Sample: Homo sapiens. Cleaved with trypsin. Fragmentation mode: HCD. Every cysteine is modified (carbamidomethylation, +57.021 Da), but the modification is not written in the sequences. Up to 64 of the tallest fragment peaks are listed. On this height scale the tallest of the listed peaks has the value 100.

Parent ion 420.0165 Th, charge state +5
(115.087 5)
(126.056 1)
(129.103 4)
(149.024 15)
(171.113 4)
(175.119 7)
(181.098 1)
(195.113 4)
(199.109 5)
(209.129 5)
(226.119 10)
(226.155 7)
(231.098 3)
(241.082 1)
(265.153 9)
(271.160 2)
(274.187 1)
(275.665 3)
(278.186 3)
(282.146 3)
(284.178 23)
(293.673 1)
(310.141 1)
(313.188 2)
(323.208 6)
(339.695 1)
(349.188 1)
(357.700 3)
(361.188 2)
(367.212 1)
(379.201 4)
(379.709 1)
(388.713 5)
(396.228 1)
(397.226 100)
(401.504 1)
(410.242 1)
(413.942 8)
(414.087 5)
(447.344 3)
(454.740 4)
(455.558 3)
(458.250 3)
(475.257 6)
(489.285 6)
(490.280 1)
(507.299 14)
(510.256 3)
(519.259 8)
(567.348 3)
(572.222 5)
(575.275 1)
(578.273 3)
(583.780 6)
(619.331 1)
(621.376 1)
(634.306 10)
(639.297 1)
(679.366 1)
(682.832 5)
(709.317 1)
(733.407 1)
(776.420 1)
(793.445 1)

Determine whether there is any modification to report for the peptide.
No reportable modification.

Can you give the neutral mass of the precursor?
2095.046 Da, obtained as 5 × (m/z − 1.00728).

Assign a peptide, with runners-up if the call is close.
KPPPSPQPTEEDPEHRVR
Match confidence: 0.99
Close rivals: none found

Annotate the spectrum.
175.119: y1
274.187: y2
567.348: y4
284.178: y4²⁺
793.445: y6
397.226: y6²⁺
265.153: y6³⁺
454.740: y7²⁺
519.259: y8²⁺
583.780: y9²⁺
634.306: y10²⁺
682.832: y11²⁺
455.558: y11³⁺
226.155: b2
323.208: b3
507.299: b5
275.665: y4-NH3²⁺
679.366: y5-NH3
339.695: y5-H2O²⁺
776.420: y6-NH3
388.713: y6-NH3²⁺
510.256: y8-H2O²⁺
209.129: b2-NH3
489.285: b5-H2O
293.673: b6-H2O²⁺
357.700: b7-H2O²⁺
171.113: int(PT-CO)
181.098: int(PT-H2O)
195.113: int(PP)
199.109: int(PT)
226.119: int(PQ)
231.098: int(TE)
282.146: int(PPS)
379.201: int(PPPS)
572.222: int(PTEED)
619.331: int(PEHRV)

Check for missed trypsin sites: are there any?
1 found, after R16.

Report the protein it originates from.
Protein OS-9 (OS9, Q13438), residues 525 to 542.